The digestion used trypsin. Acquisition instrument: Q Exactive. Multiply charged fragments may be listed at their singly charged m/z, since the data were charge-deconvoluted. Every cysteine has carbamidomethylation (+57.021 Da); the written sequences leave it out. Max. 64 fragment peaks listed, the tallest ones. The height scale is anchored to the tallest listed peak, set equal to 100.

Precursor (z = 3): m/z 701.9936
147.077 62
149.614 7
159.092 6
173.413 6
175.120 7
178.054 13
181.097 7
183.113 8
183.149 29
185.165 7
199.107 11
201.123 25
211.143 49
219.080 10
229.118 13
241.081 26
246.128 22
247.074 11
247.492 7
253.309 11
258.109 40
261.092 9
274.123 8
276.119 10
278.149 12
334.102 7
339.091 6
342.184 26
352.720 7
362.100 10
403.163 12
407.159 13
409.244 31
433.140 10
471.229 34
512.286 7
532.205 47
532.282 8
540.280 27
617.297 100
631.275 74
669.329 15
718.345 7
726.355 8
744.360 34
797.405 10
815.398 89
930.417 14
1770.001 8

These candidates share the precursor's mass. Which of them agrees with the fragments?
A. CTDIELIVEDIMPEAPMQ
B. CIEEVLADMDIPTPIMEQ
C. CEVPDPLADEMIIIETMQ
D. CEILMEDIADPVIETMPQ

B, that is, CIEEVLADMDIPTPIMEQ. Matching b and y ions: 1 for A, 12 for B, 1 for C and 3 for D.

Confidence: 99%
Assigned peaks:
* 617.297 = y(5)
* 815.398 = b(7)
* 631.275 = b(5)
* 147.077 = y(1)
* 211.143 = internal-IP
* 532.205 = b(4)
* 258.109 = y(2)-H2O
* 744.360 = b(6)
* 471.229 = internal-PIME
* 409.244 = internal-IPTP
* 183.149 = internal-IP-CO
* 342.184 = internal-PIM
* 201.123 = internal-EV-CO
* 246.128 = a(2)
* 669.329 = internal-PTPIME
* 930.417 = b(8)
* 229.118 = internal-EV
* 407.159 = y(3)
* 403.163 = b(3)
* 247.074 = internal-DM
* 199.107 = internal-PT
* 433.140 = internal-ADMD
* 219.080 = internal-DM-CO
* 276.119 = y(2)
* 362.100 = internal-DMD
* 261.092 = internal-ME
* 726.355 = b(6)-H2O
* 274.123 = b(2)
* 181.097 = internal-PT-H2O
* 718.345 = y(6)